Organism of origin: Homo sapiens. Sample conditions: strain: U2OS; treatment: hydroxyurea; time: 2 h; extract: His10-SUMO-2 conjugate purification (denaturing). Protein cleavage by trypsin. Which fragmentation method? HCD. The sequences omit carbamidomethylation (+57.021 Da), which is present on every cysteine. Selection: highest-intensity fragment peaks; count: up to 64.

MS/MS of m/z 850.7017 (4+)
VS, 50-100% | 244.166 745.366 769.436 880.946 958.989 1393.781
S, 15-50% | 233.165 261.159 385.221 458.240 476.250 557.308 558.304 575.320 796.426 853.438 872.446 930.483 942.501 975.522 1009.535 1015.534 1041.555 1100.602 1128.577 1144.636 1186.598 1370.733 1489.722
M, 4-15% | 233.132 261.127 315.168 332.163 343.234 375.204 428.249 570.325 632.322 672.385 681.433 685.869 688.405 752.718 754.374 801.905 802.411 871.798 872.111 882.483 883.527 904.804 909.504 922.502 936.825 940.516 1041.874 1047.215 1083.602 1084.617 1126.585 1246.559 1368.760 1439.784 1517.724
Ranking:
  LFNTVIVNKDPELGVGTLPEHDSQDAGPIVPK	high
Modified residues: none | Elemental formula: C152H243N39O49 | Calculated monoisotopic mass: 3398.7722 Da | Cleavages seen: 17 of 31 | Protein's organism: Homo sapiens | Measured neutral mass: 3398.778 Da
Labelled peaks: 244.166 is y(2), 343.234 is y(3), 681.433 is y(7), 1126.585 is y(11), 632.322 is y(12) 2+, 1489.722 is y(14), 745.366 is y(14) 2+, 801.905 is y(15) 2+, 880.946 is y(17) 2+, 930.483 is y(18) 2+, 958.989 is y(19) 2+, 1015.534 is y(20) 2+, 1128.577 is y(22) 2+, 752.718 is y(22) 3+, 904.804 is y(26) 3+, 942.501 is y(27) 3+, 975.522 is y(28) 3+, 1047.215 is y(30) 3+, 261.159 is b(2), 375.204 is b(3), 476.250 is b(4), 575.320 is b(5), 688.405 is b(6), 1144.636 is b(10), 1370.733 is b(12), 685.869 is b(12) 2+, 458.240 is b(4)-H2O, 557.308 is b(5)-H2O, 1186.598 is b(22)-NH3 2+, 233.165 is a(2), 315.168 is internal-NTV, 428.249 is internal-NTVI, 802.411 is y(15) 2+ isotope